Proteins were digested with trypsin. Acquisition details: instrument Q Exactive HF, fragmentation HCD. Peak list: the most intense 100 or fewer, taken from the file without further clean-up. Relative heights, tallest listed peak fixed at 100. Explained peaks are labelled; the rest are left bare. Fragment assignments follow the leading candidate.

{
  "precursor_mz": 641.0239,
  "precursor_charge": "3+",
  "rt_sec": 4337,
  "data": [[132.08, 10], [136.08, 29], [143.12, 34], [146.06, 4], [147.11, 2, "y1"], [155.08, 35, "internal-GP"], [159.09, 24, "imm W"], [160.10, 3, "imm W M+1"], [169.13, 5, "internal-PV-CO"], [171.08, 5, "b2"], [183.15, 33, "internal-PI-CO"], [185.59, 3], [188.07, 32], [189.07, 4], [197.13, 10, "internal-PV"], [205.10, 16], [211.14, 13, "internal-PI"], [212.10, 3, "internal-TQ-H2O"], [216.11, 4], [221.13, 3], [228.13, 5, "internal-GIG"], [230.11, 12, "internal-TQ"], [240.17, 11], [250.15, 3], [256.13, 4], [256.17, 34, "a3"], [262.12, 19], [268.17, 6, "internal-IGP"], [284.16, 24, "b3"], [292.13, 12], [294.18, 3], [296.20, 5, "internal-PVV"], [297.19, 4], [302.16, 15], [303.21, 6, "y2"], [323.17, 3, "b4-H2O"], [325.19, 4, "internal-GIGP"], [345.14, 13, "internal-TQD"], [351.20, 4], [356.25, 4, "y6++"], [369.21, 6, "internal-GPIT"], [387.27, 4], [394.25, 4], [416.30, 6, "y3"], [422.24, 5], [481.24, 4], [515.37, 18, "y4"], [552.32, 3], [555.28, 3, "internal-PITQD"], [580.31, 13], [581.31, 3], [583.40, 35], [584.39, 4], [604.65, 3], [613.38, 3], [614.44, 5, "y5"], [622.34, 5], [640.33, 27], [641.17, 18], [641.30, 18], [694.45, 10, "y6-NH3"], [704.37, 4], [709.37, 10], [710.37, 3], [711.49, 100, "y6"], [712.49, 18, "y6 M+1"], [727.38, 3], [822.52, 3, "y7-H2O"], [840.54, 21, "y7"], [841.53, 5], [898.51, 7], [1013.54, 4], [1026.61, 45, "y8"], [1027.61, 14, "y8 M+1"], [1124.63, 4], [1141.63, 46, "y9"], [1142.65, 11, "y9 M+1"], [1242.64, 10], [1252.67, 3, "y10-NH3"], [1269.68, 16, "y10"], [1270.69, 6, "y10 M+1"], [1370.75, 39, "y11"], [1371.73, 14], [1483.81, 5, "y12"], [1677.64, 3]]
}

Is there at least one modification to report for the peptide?
Yes, the peptide is modified: acetylation on the N-terminus.

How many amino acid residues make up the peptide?
It contains 17 residues.

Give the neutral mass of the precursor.
The expression (m/z − 1.00728) × 3 evaluates to 1920.050 Da.

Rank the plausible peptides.
- [Acetyl]-AGIGPITQDWEPVVIRK	99%

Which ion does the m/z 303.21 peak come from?
Ion y2 is the peak at m/z 303.21: the last 2 residues (RK), charge 1+.

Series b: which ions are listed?
b2 and b3.

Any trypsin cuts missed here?
Uncut after R16; total 1.